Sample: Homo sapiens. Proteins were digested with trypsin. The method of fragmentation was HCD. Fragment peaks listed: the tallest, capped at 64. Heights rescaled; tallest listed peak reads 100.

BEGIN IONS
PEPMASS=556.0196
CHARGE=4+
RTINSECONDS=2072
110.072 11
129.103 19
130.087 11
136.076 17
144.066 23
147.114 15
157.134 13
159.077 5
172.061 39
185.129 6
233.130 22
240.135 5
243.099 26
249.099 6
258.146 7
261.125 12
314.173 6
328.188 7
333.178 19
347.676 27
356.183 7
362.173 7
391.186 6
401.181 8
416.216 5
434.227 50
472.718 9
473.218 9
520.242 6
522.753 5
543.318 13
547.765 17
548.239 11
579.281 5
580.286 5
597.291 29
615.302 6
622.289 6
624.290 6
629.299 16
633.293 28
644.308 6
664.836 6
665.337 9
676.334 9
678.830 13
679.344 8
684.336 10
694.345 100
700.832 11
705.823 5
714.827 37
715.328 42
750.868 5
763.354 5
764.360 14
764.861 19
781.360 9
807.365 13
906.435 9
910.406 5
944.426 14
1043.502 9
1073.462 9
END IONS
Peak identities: y_1 at 147.11 | y_3 at 333.18 | y_4 at 434.23 | y_5 at 597.29 | y_6 at 694.35 | y_6++ at 347.68 | y_11++ at 678.83 | b_1 at 172.06 | b_2 at 243.10 | b_3 at 356.18 | b_5 at 622.29 | b_10++ at 633.29 | b_11++ at 714.83 | b_12++ at 764.36 | y_1-H2O at 129.10 | y_1-NH3 at 130.09 | y_2-H2O at 258.15 | y_4-H2O at 416.22 | y_5-H2O at 579.28 | y_6-H2O at 676.33 | b_10-H2O++ at 624.29 | b_11-H2O++ at 705.82 | a_1 at 144.07 | a_3 at 328.19 | internal AL-CO at 157.13 | internal TG at 159.08 | internal AL at 185.13 | internal PY-CO at 233.13 | internal PY at 261.13 | internal ALE at 314.17 | internal PYT at 362.17 | internal DRE at 401.18 | internal PYTGE at 548.24 | Imm-H at 110.07 | Imm-Y at 136.08 | b_11++ M+1 at 715.33 | b_12++ M+1 at 764.86
Suggested sequence: [+42.0106]-EALEHKDREDYVPYTGEK
How sure: 0.99
Modified residues: acetylation on the N-terminus
Calculated monoisotopic mass: 2220.0335 Da
Intensity explained: 75%
Bond coverage: 12 of 17
Protein: Tropomodulin-3 (TMOD3, Q9NYL9)
Taxon: Homo sapiens